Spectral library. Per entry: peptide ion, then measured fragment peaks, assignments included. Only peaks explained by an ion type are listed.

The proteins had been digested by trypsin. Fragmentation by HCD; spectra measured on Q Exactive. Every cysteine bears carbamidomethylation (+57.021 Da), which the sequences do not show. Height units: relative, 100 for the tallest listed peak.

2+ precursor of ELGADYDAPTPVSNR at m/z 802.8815
(102.055;6) a1
(136.075;21) imm(Y)
(175.118;20) y1
(197.129;9) internal-PV
(215.138;30) a2
(225.123;24) b2-H2O
(244.092;24) internal-GAD
(282.144;7) b3-H2O
(300.155;8) b3
(353.181;7) b4-H2O
(357.174;7) internal-LGAD
(376.194;17) y3
(394.121;5) internal-DYD
(468.205;17) b5-H2O
(572.316;39) y5
(770.413;100) y7
(841.449;66) y8
(956.479;39) y9
(1119.531;9) y10
(1120.533;10) y10 M+1
(1234.547;20) y11
Conf.: high, 99%

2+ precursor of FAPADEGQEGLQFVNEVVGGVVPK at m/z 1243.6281
(120.081;11) imm(F)
(129.102;19) y1-H2O
(141.102;5) internal-AP-CO
(147.112;11) y1
(169.096;13) internal-AP
(214.118;4) internal-VN
(219.112;5) b2
(226.154;13) y2-H2O
(244.092;10) internal-NE
(244.164;100) y2
(284.123;43) internal-PAD
(313.185;5) internal-VVGG
(316.164;5) b3
(343.160;5) internal-VNE
(343.234;21) y3
(413.166;24) internal-PADE
(499.319;6) y5
(556.343;36) y6
(598.246;21) internal-PADEGQ
(754.480;5) y8
(945.385;5) b9
(997.564;27) y10
(1096.619;14) y11
(1134.575;18) y22++
(1371.768;22) y13
(1670.892;6) y16
Conf.: high, 99%

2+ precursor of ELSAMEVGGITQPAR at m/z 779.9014
(159.077;11) internal-SA
(175.118;18) y1
(201.123;14) internal-LS
(215.138;30) a2
(246.155;13) y2
(261.089;9) internal-ME
(312.157;12) b3-H2O
(343.208;14) y3
(383.191;32) b4-H2O
(572.315;15) y5
(742.412;17) y7
(799.442;100) y8
(898.503;45) y9
(1027.538;46) y10
(1158.591;17) y11
(1316.645;16) y13
Conf.: high, 99%

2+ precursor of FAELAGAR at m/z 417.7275
(102.055;4) imm(E)
(112.087;2) imm(R-NH3)
(120.081;100) imm(F)
(129.066;1) internal-AG
(158.092;6) y1-NH3
(175.119;16) y1
(191.118;40) a2
(201.086;4) internal-AE
(219.113;22) b2
(229.129;3) y2-NH3
(286.151;3) y3-NH3
(303.178;8) y3
(314.169;2) internal-AEL
(348.154;4) b3
(357.188;3) y4-NH3
(374.214;23) y4
(487.299;17) y5
(598.333;4) y6-H2O
(616.341;47) y6
(687.378;20) y7
Conf.: high, 99%